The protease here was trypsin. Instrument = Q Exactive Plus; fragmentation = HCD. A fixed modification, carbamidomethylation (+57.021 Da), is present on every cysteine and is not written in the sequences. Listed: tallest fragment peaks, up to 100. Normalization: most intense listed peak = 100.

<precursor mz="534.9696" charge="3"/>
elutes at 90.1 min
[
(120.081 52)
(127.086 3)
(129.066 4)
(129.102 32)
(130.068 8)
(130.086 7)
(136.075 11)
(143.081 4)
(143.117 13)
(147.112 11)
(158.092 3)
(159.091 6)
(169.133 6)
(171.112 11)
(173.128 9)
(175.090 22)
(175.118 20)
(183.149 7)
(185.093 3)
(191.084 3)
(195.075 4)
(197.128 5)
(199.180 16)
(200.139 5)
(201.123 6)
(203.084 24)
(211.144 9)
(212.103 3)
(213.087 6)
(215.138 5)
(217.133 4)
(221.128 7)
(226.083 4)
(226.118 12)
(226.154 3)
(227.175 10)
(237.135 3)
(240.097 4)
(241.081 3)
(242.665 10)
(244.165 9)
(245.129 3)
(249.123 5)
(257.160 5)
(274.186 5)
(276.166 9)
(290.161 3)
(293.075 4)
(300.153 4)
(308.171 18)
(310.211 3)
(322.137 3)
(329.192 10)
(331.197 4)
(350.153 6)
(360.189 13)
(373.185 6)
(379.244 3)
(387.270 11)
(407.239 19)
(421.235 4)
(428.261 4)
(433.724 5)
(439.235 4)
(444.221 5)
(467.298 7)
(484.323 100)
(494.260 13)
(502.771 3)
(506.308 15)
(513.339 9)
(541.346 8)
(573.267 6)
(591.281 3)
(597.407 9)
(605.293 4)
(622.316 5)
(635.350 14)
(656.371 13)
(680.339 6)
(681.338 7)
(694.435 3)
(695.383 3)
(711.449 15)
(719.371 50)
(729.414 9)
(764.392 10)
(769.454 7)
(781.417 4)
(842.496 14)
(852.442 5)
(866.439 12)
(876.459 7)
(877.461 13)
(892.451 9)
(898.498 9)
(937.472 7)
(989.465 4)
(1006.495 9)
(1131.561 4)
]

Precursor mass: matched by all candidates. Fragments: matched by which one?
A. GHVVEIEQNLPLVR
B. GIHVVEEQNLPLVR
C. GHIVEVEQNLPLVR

Option B.

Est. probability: 0.99
Interpreted peaks: 143.117 (a2), 158.092 (y1-NH3), 171.112 (b2), 175.118 (y1), 242.665 (y4^2), 257.160 (y2-NH3), 274.186 (y2), 290.161 (b3-H2O), 308.171 (b3), 310.211 (internal PLV), 379.244 (a4), 387.270 (y3), 407.239 (b4), 467.298 (y4-NH3), 484.323 (y4), 506.308 (b5), 597.407 (y5), 635.350 (b6), 711.449 (y6), 764.392 (b7), 892.451 (b8), 989.465 (b9-NH3), 1006.495 (b9)
Another precursor seems to contribute: NPDVGLKPVWYSPK, charge 3, m/z 533.96; its peaks: 147.112 (y1), 212.103 (b2), 244.165 (y2), 331.197 (y3), 494.260 (y4), 680.339 (y5), 876.459 (y7)